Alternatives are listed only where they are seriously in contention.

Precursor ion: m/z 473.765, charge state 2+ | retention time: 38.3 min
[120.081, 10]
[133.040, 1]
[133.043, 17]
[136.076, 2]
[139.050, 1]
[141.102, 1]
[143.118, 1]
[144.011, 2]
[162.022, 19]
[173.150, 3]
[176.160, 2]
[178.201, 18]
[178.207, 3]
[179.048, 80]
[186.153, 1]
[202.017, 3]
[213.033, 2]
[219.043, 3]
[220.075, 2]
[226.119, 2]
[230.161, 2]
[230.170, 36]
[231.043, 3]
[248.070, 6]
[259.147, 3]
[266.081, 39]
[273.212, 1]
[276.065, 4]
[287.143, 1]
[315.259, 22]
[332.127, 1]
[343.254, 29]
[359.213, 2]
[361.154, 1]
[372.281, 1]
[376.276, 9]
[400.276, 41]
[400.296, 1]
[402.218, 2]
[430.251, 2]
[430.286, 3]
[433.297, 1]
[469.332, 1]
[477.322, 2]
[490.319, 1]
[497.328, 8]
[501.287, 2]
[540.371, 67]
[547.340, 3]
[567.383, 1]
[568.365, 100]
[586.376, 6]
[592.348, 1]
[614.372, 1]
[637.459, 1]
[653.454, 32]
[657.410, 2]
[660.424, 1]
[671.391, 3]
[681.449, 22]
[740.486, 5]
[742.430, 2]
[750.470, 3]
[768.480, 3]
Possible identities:
1. (tmt)-IGPALSC(cam) (prob. 0.70)
2. (tmt)-LGPALSC(cam) (prob. 0.30)
Leucine and isoleucine cannot be told apart here.
Measured neutral mass: 945.515 Da
What each peak is under the best match:
  568.365 b4+
  179.048 y1+
  540.371 a4+
  400.276 b2+
  266.081 y2+
  230.170 intact tag
  653.454 a5+
  343.254 b1+
  681.449 b5+
  315.259 a1+
  133.043 imm. C(cam)
  497.328 b3+
  248.070 y2-H2O+
  740.486 a6+
  768.480 b6+
  750.470 b6-H2O+
  226.119 internal GPA
  469.332 a3+
  361.154 y3-H2O+
  372.281 a2+

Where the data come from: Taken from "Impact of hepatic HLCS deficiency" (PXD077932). The sample comes from Mus musculus. The sample: run type: fraction series; material: liver; genotype: Hlcs floxed; time: 24 h fasted; tmt mix: eGFP-injected control and iCre-injected Hlcs liver knockout; fraction: 2. The protease here was trypsin. Instrument and fragmentation method: Orbitrap Fusion Lumos, HCD.